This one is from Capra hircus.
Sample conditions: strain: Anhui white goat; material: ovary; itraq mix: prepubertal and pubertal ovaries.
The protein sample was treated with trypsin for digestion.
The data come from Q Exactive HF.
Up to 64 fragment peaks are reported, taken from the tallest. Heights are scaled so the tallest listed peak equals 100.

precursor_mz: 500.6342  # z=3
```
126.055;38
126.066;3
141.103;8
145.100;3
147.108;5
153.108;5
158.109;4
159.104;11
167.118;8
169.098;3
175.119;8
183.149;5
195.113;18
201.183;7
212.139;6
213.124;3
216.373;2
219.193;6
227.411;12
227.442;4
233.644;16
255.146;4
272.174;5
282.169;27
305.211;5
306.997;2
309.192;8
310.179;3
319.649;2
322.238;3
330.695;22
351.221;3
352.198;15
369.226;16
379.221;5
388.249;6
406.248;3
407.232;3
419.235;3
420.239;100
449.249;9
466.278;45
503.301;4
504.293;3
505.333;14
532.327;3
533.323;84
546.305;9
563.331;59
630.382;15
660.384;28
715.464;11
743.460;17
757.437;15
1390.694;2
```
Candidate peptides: {"[iTRAQ8plex]-N[Deamidated]LPLPPPPPPR": 0.99}
Modified residues: an iTRAQ 8-plex tag on the N-terminus and deamidation on N1 | Elemental formula: C64[13C]7H114N17[15N]O17 | Monoisotopic mass: 1498.8815 Da | Precursor mass error: -0.5 ppm | Backbone bonds with an ion: 10 of 10 | Neutral mass: 1498.881 Da
Identified fragments:
420.239: b1
533.323: b2
563.331: y5
466.278: y4
660.384: y6
282.169: y5++
330.695: y6++
195.113: PP internal
743.460: b4
369.226: y3
233.644: y4++
352.198: y3-NH3
630.382: b3
757.437: y7
505.333: a2
715.464: a4
449.249: y4-NH3
546.305: y5-NH3
175.119: y1
167.118: PP-CO internal
272.174: y2
305.211: tag ion
379.221: y7++
255.146: y2-NH3